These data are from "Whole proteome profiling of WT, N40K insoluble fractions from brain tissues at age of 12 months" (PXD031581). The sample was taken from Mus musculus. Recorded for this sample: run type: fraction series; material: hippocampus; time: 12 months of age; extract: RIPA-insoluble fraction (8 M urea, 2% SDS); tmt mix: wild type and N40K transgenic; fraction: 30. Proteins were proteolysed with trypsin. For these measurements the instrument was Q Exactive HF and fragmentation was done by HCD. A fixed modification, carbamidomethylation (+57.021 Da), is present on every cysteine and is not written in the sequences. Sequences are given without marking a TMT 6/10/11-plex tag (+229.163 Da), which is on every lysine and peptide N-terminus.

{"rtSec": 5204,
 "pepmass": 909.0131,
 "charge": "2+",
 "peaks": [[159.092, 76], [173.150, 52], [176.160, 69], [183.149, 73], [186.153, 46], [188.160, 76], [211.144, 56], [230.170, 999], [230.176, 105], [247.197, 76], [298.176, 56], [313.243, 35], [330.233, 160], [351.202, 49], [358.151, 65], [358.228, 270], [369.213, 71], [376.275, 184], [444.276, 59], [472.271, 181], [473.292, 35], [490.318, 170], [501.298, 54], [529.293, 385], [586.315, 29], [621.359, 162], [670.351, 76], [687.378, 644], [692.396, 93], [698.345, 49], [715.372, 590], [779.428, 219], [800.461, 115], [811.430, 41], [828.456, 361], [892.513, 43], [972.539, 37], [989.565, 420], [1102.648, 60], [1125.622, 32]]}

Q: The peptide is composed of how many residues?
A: Number of residues: 12.

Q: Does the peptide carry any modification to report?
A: None.

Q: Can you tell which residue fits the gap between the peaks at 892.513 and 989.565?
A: Difference 97.052, in line with proline (P) (residue mass 97.053).

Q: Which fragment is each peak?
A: y1+ (376.275), y2+ (490.318), y3+ (621.359), y4+ (692.396), y5+ (779.428), y6+ (892.513), y7+ (989.565), y8+ (1102.648), b1+ (358.228), b2+ (472.271), b3+ (529.293), b4+ (715.372), b5+ (828.456), b8+ (1125.622), y2-NH3+ (473.292), y7-NH3+ (972.539), b4-NH3+ (698.345), b5-NH3+ (811.430), a1+ (330.233), a2+ (444.276), a3+ (501.298), a4+ (687.378), a5+ (800.461), int(LP-CO) (183.149), int(LP) (211.144), int(PIS) (298.176), int(NGW) (358.151), int(PISA) (369.213), W immonium (159.092), whole tag (230.170)

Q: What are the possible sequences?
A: QNGWLPISAMNK (0.99)

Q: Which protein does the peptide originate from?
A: NADH dehydrogenase [ubiquinone] flavoprotein 2, mitochondrial (Ndufv2, Q9D6J6), residues 88 to 99.

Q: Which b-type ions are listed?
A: b1, b2, b3, b4, b5 and b8.

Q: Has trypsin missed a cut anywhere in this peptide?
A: Count: 0.